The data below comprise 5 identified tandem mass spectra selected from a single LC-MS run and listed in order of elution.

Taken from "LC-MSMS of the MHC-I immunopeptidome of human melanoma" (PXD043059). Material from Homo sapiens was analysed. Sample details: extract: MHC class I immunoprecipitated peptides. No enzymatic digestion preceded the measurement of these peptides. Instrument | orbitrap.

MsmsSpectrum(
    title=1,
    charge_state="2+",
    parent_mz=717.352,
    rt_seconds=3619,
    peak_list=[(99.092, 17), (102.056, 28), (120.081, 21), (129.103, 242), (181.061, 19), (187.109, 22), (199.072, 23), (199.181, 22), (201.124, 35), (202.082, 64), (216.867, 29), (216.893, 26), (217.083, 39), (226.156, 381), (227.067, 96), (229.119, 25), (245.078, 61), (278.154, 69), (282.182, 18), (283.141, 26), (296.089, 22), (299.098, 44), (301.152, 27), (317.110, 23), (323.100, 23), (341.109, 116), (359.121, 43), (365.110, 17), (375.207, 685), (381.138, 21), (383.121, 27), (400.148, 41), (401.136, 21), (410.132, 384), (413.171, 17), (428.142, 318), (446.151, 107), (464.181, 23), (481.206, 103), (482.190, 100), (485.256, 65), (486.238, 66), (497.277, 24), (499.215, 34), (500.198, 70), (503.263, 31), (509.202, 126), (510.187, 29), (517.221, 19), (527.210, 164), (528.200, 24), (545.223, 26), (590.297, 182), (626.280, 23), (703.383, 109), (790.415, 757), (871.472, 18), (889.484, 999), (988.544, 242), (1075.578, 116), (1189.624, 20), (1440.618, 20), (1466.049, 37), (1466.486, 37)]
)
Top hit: EDNSVVSLSQPKM
ID confidence: firm, 99%
Modified residues: none
Assigned peaks:
278.154,y2
375.207,y3
503.263,y4
590.297,y5
703.383,y6
790.415,y7
889.484,y8
988.544,y9
1075.578,y10
1189.624,y11
245.078,b2
359.121,b3
446.151,b4
545.223,b5
485.256,y4-H2O
486.238,y4-NH3
871.472,y8-H2O
227.067,b2-H2O
341.109,b3-H2O
428.142,b4-H2O
527.210,b5-H2O
528.200,b5-NH3
626.280,b6-H2O
102.056,a1
217.083,a2
187.109,internal SV
201.124,internal SL
202.082,internal NS
226.156,internal PK
283.141,internal NSV-H2O
299.098,internal DNS-H2O
301.152,internal NSV
317.110,internal DNS

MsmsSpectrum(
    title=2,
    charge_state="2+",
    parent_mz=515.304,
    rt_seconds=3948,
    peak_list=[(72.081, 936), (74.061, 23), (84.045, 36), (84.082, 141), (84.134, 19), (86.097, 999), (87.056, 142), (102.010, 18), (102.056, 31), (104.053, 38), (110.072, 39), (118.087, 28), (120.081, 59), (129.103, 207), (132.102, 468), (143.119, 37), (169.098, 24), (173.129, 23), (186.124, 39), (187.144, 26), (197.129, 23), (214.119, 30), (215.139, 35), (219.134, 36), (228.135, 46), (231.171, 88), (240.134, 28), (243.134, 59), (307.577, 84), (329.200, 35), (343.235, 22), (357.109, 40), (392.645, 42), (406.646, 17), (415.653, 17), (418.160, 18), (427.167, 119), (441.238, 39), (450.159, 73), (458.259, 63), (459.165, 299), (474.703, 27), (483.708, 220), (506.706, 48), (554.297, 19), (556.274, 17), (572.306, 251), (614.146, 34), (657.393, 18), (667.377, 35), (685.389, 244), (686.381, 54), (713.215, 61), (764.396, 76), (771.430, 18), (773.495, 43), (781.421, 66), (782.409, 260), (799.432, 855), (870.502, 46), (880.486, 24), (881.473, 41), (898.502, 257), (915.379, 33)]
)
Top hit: KTLDGGLNVI
ID confidence: good, 95%
Modified residues: none
Assigned peaks:
132.102,y1
231.171,y2
343.235,b3
458.259,b4
572.306,b6
685.389,b7
799.432,b8
898.502,b9
441.238,b4-NH3
554.297,b6-H2O
667.377,b7-H2O
781.421,b8-H2O
782.409,b8-NH3
880.486,b9-H2O
881.473,b9-NH3
657.393,a7
870.502,a9
186.124,internal NV-CO
187.144,internal TL-CO
197.129,internal TL-H2O
214.119,internal NV
215.139,internal TL
228.135,internal LN
72.081,imm(V)
74.061,imm(T)
84.082,imm(K-NH3)
86.097,imm(L/I)
87.056,imm(N)

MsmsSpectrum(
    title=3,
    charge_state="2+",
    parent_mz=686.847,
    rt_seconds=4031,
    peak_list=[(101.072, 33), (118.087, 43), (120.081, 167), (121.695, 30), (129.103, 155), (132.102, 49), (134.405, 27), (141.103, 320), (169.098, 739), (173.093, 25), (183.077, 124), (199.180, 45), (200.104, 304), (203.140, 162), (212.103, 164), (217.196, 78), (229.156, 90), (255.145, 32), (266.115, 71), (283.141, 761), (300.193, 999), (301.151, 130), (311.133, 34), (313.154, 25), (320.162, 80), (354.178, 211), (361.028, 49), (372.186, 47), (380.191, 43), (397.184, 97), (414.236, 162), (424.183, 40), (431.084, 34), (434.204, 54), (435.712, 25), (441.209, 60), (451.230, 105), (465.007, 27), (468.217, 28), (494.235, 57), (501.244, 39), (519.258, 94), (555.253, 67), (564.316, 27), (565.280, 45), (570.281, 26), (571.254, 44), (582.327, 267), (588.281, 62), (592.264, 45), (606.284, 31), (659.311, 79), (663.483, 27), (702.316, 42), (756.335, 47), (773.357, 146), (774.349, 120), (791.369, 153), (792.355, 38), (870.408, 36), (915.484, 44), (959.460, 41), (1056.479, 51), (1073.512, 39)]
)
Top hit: AQTAFSANPANPAI
ID confidence: firm, 99%
Modified residues: none
Assigned peaks:
132.102,y1
203.140,y2
300.193,y3
414.236,y4
582.327,y6
200.104,b2
301.151,b3
372.186,b4
519.258,b5
606.284,b6
791.369,b8
959.460,b10
1073.512,b11
183.077,b2-NH3
283.141,b3-H2O
354.178,b4-H2O
501.244,b5-H2O
588.281,b6-H2O
659.311,b7-H2O
773.357,b8-H2O
774.349,b8-NH3
870.408,b9-H2O
1056.479,b11-NH3
141.103,internal PA-CO
169.098,internal PA
173.093,internal TA
212.103,internal NP
320.162,internal TAF
380.191,internal PANP
397.184,internal NPAN
451.230,internal PANPA
101.072,imm(Q)
120.081,imm(F)

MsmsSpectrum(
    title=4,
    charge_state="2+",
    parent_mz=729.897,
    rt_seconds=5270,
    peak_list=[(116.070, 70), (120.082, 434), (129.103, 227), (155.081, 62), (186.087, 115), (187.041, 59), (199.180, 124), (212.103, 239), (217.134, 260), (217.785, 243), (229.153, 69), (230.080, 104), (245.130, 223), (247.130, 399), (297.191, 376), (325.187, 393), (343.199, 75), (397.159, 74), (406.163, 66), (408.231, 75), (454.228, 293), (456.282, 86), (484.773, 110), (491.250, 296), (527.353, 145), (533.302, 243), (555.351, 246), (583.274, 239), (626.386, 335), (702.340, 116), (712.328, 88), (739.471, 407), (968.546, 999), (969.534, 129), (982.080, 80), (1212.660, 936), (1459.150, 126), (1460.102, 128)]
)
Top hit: KVDIVAINDPFID
ID confidence: firm, 99%
Modified residues: none
Assigned peaks:
247.130,y2
491.250,y4
343.199,b3
456.282,b4
555.351,b5
626.386,b6
739.471,b7
968.546,b9
484.773,b9^2
533.302,b10^2
1212.660,b11
325.187,b3-H2O
527.353,a5
217.134,internal PF-CO
230.080,internal ND
245.130,internal PF
120.082,imm(F)

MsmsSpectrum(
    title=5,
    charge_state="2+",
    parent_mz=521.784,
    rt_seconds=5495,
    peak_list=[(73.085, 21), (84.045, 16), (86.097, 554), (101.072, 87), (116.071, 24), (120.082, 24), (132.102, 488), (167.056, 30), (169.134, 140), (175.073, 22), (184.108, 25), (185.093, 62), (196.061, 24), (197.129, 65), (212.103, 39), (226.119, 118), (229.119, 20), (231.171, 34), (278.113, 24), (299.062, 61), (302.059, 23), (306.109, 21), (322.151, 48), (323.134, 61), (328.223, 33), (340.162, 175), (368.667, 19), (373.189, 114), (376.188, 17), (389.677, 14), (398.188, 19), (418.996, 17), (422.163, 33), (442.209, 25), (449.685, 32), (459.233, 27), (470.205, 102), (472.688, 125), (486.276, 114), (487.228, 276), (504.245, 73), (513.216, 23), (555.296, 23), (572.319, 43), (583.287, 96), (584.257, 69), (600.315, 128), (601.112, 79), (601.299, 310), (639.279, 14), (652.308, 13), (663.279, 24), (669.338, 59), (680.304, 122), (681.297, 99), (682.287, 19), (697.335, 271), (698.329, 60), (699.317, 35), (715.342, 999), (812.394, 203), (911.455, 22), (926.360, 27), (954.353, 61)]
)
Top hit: NPQFLDPVL
ID confidence: good, 95%
Modified residues: none
Assigned peaks:
132.102,y1
231.171,y2
328.223,y3
212.103,b2
340.162,b3
487.228,b4
600.315,b5
715.342,b6
812.394,b7
911.455,b8
322.151,b3-H2O
323.134,b3-NH3
470.205,b4-NH3
583.287,b5-NH3
697.335,b6-H2O
184.108,a2
459.233,a4
572.319,a5
169.134,internal PV-CO
197.129,internal PV
226.119,internal PQ
229.119,internal LD
373.189,internal PQF
376.188,internal FLD
504.245,internal QFLD
601.299,internal PQFLD
84.045,imm(Q-NH3)
86.097,imm(L/I)
101.072,imm(Q)
120.082,imm(F)